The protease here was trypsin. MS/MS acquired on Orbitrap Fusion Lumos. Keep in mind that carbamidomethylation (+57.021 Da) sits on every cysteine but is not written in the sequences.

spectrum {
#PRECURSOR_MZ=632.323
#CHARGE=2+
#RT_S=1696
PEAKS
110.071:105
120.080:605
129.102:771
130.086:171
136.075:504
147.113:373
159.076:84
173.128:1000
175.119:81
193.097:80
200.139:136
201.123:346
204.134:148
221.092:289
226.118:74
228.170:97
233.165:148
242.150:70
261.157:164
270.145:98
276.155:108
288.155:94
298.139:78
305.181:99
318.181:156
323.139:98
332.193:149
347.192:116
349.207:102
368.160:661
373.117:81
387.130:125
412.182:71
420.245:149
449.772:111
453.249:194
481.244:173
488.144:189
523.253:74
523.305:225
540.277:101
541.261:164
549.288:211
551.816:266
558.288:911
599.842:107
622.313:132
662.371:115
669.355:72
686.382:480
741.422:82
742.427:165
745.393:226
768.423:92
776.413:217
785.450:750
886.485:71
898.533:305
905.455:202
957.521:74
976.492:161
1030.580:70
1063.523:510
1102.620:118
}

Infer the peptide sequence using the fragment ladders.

The precursor at m/z 632.323, charge 2+, has a neutral mass of 1262.631 Da.

Stepping through the y ions from the C-terminus, beginning from water plus a proton (19.018):
y1 147.113: +128.095 = K
y3 349.207: +202.094 = possibly A + M, or T + T
y4 420.245: +71.038 = A
y5 549.288: +129.043 = E
y6 662.371: +113.083 = L/I
y7 776.413: +114.042 = N
y8 905.455: +129.042 = E
y9 976.492: +71.037 = A
y10 1063.523: +87.031 = S
Final y -> MH+: 200.12 = possibly L/I + S, or T + V

With a proton (1.007) as the starting point, the b ladder from the N-terminus reads:
b2 201.123: +200.116 = possibly L/I + S, or T + V
b3 288.155: +87.032 = S

Result: {200.116}SAENLEA{202.094}K, incomplete where a mass is shown. Leu and Ile weigh the same, so both are written L.

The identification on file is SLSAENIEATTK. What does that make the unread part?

- SL: calculated 200.116, observed 200.116
- TT: calculated 202.095, observed 202.094
The peptide's calculated mass is 1262.635 Da.

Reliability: 99%
Fragment annotation: 147.113 y1, 349.207 y3, 420.245 y4, 549.288 y5, 662.371 y6, 776.413 y7, 905.455 y8, 976.492 y9, 1063.523 y10, 201.123 b2, 288.155 b3, 129.102 y1-H2O, 130.086 y1-NH3, 270.145 b3-H2O, 173.128 a2